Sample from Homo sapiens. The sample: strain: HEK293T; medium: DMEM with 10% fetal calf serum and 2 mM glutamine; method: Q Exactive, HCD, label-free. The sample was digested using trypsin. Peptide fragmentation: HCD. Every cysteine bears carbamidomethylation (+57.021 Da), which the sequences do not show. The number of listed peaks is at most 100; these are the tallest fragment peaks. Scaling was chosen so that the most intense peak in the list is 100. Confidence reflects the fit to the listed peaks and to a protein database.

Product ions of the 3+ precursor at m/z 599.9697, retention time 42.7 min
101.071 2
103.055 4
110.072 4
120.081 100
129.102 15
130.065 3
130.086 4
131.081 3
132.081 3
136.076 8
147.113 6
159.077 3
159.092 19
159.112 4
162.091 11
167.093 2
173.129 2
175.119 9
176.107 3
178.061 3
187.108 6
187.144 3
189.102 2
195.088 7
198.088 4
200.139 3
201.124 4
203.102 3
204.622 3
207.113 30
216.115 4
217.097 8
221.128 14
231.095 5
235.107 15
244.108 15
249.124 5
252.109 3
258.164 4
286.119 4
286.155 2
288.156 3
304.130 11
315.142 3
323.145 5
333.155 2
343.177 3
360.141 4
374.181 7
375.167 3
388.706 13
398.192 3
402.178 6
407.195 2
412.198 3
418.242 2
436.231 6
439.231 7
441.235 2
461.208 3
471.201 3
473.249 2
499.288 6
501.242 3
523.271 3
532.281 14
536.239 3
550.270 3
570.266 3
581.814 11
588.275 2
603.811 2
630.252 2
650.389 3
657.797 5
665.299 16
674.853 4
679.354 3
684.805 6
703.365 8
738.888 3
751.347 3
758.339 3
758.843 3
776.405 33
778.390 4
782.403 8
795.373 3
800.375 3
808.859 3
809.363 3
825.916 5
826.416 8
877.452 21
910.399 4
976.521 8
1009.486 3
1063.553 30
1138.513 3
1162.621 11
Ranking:
1. FSSAGWVSVTPNFKDR, very strong
Calculated mass: 1796.8846 Da
Bonds covered: 13 of 15
Protein: Nitric oxide-associated protein 1 (NOA1, Q8NC60)
Position in protein: 625-640
Neutral mass: 1796.887 Da
Identified fragments:
- imm(F), 120.08
- int. SA-28, 131.08
- int. SA, 159.08
- imm(W), 159.09
- int. VS-28, 159.11
- int. VT-28, 173.13
- y1, 175.12
- int. VS, 187.11
- int. VT, 201.12
- a2, 207.11
- int. GW-28, 216.12
- b2-18, 217.10
- b2, 235.11
- int. GW, 244.11
- int. WV, 286.16
- int. SVT, 288.16
- b3-18, 304.13
- int. GWV, 343.18
- b4-18, 375.17
- y6^2, 388.71
- int. SAGW, 402.18
- y3, 418.24
- y7^2, 439.23
- y9-18^2, 523.27
- y9^2, 532.28
- y10^2, 581.81
- y11^2, 674.85
- y5, 679.35
- y12^2, 703.37
- y13^2, 738.89
- y6, 776.41
- y14^2, 782.40
- y15^2, 825.92
- y15^2 iso1, 826.42
- y7, 877.45
- y8, 976.52
- y9, 1063.55
- y10, 1162.62